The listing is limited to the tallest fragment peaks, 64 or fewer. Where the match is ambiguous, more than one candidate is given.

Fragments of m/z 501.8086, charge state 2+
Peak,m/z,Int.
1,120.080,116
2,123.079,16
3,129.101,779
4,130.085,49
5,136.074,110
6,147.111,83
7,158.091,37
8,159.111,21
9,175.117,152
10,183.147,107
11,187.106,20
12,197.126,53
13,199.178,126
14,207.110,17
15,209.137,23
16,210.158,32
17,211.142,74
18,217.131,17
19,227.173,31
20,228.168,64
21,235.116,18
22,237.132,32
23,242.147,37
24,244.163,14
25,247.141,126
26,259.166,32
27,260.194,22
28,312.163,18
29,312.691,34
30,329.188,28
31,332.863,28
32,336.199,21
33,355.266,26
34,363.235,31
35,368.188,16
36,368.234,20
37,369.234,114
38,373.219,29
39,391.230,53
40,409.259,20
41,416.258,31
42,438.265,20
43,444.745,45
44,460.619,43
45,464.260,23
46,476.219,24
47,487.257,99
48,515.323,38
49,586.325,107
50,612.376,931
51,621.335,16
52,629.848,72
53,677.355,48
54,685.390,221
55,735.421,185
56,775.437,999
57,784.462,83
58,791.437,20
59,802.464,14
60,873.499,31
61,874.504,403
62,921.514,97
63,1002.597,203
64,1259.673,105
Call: KVYPVLQR
Confidence: 99%
Modified residues: none
Elemental formula: C47H79N13O11
Calculated mass: 1001.6022 Da
Mass error: +0.4 ppm
Explained intensity: 51%
Bond coverage: 6 of 7
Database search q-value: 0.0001
Peaks accounted for:
ion	m/z
y6	775.437
y5	612.376
y7	874.504
precursor	1002.597
y1	175.117
imm(Y)	136.074
b2-NH3	211.142
b2	228.168
internal PV	197.126
b3	391.230
y4	515.323
y1-NH3	158.091
internal LQ	242.147
b2-H2O	210.158
y3	416.258
a3	363.235
b3-H2O	373.219
internal PVLQ	438.265

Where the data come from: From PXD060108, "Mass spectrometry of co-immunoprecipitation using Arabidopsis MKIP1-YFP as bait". The sample was obtained from Arabidopsis thaliana. The sample: strain: Col-0; extract: anti-YFP co-immunoprecipitate. Enzyme: trypsin. The data come from Q Exactive. Multiply charged fragments may be listed at their singly charged m/z, since the data were charge-deconvoluted.